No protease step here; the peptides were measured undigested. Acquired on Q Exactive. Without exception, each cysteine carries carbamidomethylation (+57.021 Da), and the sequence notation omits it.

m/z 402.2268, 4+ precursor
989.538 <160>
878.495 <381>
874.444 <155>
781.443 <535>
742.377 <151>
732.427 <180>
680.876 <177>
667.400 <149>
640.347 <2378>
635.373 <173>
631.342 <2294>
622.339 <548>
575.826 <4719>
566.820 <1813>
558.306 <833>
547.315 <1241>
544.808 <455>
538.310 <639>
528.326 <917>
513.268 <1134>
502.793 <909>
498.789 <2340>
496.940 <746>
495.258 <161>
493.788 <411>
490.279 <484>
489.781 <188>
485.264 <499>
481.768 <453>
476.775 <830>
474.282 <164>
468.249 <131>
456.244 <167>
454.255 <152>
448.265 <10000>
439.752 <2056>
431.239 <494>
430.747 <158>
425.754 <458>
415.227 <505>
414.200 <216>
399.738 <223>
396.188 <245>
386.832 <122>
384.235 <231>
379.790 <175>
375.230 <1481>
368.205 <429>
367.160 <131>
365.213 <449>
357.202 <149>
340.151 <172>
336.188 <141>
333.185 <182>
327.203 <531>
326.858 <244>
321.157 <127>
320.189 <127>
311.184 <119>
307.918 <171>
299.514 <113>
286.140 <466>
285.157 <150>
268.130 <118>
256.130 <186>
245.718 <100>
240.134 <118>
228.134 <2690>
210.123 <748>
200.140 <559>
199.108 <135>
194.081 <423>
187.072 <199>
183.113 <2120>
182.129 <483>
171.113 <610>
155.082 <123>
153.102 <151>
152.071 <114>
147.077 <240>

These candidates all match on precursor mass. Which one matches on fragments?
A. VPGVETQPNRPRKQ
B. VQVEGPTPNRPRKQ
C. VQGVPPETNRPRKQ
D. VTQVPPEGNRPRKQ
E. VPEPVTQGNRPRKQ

Answer: B, VQVEGPTPNRPRKQ. b and y ions that find a matching peak: 4 for A, 13 for B, 5 for C, 3 for D and 3 for E.

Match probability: 99%
Assigned peaks: 147.077 -> y1; 155.082 -> GP internal; 171.113 -> PT-CO internal; 187.072 -> EG internal; 199.108 -> PT internal; 200.140 -> a2; 210.123 -> b2-H2O; 228.134 -> b2; 256.130 -> GPT internal; 268.130 -> VEG-H2O internal; 286.140 -> VEG internal; 327.203 -> b3; 365.213 -> y9+++; 368.205 -> PNR internal; 399.738 -> y6++; 414.200 -> QVEG internal; 439.752 -> y7-NH3++; 448.265 -> y7++; 456.244 -> b4; 489.781 -> y8-H2O++; 490.279 -> y8-NH3++; 495.258 -> b5-H2O; 498.789 -> y8++; 513.268 -> b5; 528.326 -> y4; 538.310 -> y9-H2O++; 547.315 -> y9++; 566.820 -> y10-H2O++; 575.826 -> y10++; 631.342 -> y11-H2O++; 640.347 -> y11++; 667.400 -> y5-NH3; 680.876 -> y12-H2O++; 781.443 -> y6-NH3; 878.495 -> y7-NH3